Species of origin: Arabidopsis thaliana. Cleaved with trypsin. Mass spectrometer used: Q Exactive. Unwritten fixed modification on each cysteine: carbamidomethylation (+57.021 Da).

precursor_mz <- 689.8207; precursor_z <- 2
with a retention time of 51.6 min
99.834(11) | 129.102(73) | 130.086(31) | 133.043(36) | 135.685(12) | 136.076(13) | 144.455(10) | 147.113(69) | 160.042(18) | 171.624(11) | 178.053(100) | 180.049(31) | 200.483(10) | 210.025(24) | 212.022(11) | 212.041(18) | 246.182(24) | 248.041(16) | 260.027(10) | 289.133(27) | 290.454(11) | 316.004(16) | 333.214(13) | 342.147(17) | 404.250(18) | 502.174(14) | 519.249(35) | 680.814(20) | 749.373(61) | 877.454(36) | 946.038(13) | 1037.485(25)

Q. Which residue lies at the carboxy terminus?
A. Lysine (K).

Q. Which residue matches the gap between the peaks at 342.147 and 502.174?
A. Spacing 160.027 -> cysteine (C) with carbamidomethylation, residue mass 160.031.

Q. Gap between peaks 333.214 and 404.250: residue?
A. Taking the difference yields 71.036, in agreement with alanine (A), residue mass 71.037.

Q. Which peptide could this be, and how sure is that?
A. (pyro)-QMVCKSEEASVK
How sure: high

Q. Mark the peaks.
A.
* 129.10 = y1-H2O
* 147.11 = y1
* 749.37 = y7
* 133.04 = C(cam) immonium
* 877.45 = y8
* 519.25 = y9²⁺
* 130.09 = y1-NH3
* 289.13 = internal CK
* 1037.49 = y9
* 246.18 = y2
* 680.81 = parent-H2O²⁺
* 404.25 = y4
* 342.15 = b3
* 502.17 = b4
* 333.21 = y3

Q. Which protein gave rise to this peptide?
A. COP1-interactive protein 1 (CIP1, F4JZY1), residues 1136 to 1147; number of other genes with the same peptide: 4.

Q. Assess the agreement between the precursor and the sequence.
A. Referenced to the computed m/z of 689.8207, the error is 0.0 ppm.

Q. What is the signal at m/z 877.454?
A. The ion y8 gives the peak at m/z 877.454; it corresponds to the last 8 residues (KSEEASVK), charge 1+.

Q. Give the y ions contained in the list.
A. y1, y2, y3, y4, y7, y8 and y9.